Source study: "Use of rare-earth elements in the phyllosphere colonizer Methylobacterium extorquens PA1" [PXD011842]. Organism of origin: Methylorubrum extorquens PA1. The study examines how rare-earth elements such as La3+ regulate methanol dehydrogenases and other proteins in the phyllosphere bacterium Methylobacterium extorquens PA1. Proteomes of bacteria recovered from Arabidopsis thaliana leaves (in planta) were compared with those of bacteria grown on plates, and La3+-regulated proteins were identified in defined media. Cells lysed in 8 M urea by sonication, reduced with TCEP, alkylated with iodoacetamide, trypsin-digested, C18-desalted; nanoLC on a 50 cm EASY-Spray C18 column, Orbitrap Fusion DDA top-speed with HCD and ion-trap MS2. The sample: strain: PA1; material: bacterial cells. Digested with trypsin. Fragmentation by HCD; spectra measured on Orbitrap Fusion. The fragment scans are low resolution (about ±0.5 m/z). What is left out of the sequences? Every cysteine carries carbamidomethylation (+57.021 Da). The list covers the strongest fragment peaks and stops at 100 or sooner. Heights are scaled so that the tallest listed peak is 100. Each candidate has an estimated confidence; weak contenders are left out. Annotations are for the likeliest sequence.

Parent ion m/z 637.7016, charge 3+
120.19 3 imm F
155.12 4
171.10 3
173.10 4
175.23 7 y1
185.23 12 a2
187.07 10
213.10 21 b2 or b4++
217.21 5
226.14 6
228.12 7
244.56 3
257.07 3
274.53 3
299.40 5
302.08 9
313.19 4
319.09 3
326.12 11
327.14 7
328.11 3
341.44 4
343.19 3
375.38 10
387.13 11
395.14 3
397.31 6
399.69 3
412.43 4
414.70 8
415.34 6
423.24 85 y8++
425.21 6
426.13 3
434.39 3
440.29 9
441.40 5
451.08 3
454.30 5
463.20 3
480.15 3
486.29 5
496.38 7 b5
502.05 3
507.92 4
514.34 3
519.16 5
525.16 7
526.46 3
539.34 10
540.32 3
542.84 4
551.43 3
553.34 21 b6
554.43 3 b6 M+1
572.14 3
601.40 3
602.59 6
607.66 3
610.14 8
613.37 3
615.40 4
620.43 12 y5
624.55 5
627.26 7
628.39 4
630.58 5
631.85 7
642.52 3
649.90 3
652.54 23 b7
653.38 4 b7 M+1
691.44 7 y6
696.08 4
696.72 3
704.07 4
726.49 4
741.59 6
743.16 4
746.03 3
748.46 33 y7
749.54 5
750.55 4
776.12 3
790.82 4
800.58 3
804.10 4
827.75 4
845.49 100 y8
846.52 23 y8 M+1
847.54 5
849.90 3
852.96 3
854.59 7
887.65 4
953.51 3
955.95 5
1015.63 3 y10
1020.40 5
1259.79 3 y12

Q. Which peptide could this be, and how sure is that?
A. VIIVAGVPFGIPGATNMVR, probability 99%

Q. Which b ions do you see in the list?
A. b5, b6 and b7.

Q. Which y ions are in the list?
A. y1, y5, y6, y7, y8, y10 and y12.

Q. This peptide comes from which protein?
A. Pyruvate kinase (pyk, A0A1S1P7P5), residues 448 to 466.

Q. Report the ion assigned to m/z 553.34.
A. m/z 553.34: b6, the first 6 residues (VIIVAG), charge 1+.